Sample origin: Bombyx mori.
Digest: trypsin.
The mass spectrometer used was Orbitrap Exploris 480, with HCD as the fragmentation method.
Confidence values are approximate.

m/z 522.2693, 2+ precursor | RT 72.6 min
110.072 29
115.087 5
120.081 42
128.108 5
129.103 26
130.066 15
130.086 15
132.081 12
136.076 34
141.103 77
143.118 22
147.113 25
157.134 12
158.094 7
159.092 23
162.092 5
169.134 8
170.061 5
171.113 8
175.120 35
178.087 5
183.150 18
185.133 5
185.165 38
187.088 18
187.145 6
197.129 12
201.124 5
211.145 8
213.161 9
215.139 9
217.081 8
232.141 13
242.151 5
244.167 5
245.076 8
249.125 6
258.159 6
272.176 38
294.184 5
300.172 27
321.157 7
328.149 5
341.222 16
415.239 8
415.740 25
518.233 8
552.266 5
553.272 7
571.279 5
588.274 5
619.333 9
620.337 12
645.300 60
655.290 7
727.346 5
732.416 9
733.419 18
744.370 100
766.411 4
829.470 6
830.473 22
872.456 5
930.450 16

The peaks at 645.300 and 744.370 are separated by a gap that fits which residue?
The interval measures 99.070 and matches valine (V), residue mass 99.068.

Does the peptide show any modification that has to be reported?
Negative.

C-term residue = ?
It is arginine (R).

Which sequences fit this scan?
LWVGSYYR, probability 99%

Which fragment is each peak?
136.076 imm. Y; 158.094 y1-17; 159.092 imm. W; 175.120 y1; 272.176 a2; 300.172 b2; 321.157 y2-17; 588.274 y4; 645.300 y5; 727.346 y6-17; 744.370 y6; 930.450 y7

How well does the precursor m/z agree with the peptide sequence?
m/z calculated: 522.2691. Resulting error: +0.4 ppm.

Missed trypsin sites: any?
There are none.

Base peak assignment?
The peak at m/z 744.370 is the ion y6, which here means the last 6 residues (VGSYYR), charge 1+.